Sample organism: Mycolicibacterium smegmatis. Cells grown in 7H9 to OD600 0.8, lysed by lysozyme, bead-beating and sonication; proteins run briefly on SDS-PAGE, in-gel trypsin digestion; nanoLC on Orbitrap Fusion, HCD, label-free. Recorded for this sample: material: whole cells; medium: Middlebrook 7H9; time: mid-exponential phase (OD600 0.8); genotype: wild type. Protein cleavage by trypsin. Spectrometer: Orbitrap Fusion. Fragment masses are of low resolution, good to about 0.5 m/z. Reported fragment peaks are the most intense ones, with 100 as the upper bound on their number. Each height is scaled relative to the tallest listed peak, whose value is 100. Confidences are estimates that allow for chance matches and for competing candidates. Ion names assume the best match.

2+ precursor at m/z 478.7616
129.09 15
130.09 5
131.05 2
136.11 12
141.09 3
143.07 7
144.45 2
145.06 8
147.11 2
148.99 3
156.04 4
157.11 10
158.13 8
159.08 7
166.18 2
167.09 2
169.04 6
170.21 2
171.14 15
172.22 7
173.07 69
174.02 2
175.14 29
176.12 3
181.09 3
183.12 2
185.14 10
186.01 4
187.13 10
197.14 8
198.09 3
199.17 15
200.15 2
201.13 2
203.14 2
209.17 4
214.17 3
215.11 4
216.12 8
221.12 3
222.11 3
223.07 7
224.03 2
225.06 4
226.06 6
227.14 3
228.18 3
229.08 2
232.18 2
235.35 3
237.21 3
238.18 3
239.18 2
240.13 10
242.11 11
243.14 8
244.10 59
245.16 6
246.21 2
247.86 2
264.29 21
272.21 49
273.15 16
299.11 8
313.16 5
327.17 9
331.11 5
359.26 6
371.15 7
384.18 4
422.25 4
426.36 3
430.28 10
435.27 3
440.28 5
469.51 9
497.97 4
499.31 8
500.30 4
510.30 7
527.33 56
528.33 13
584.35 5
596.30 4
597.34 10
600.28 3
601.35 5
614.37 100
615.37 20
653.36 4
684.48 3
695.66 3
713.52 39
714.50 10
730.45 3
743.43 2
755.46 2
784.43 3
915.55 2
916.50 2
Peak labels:
- y1, 175.14
- y3, 359.26
- y4, 430.28
- y5, 527.33
- y5^2+, 264.29
- y6, 614.37
- y7, 713.52
- y8, 784.43
- b2, 173.07
- b3, 244.10
- y1-H2O, 157.11
- y6-NH3, 597.34
- b3-H2O, 226.06
- a2, 145.06
- a3, 216.12
- a6, 499.31
- y5 iso1, 528.33
- y6 iso1, 615.37
- y7 iso1, 714.50
Likeliest peptide: DGAVSPAALR (confident, 98%)
PTMs: none; Formula: C40H69N13O14; Error: -0.0 ppm; Cleavages seen: 7 of 9; Stretches of unproven order: D1-G2, A8-L9